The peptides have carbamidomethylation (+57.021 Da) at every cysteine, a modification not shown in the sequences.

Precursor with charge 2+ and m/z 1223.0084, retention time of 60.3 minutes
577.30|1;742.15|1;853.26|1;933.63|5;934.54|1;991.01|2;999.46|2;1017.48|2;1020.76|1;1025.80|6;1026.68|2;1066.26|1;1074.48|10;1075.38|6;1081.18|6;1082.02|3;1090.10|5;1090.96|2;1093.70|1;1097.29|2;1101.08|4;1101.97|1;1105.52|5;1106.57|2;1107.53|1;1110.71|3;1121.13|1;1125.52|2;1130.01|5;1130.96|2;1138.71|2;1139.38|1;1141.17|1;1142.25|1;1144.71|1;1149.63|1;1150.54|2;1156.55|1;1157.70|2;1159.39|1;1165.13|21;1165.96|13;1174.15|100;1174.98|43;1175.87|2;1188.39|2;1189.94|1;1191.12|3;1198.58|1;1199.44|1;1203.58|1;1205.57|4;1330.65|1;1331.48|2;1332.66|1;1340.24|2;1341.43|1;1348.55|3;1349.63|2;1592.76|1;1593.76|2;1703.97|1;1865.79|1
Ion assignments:
- y16(2+), 933.63
- y18(2+), 1074.48
- y19-98(2+), 1090.10
- b10, 1097.29
- b20-98(2+), 1101.08
- y9, 1105.52
- y9 13C, 1106.57
- y19-18(2+), 1130.01
- parent-98(2+), 1174.15
- y11, 1348.55
- y11 13C, 1349.63
Rank 1: APES(ph)DTGDEDQDQERDAVFLK (0.98)
PTMs: phosphorylation on S4
Theoretical neutral mass: 2444.0017 Da
Intensity explained: 46%
Backbone bonds with an ion: 4 of 20
Organism: Mus musculus
Neutral mass: 2444.002 Da
Order taken from the database: A1-E3, S4-D5, T6-D10, Q11-D12, Q13-K21

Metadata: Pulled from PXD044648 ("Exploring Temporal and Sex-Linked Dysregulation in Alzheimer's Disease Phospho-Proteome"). The sample is from Mus musculus. Sample details: material: hippocampus; time: 9 months of age; extract: TiO2-enriched phosphopeptides. Proteins were proteolysed with trypsin. Instrument = LTQ Orbitrap Elite; fragmentation = CID. The fragment scans are low resolution (about ±0.5 m/z).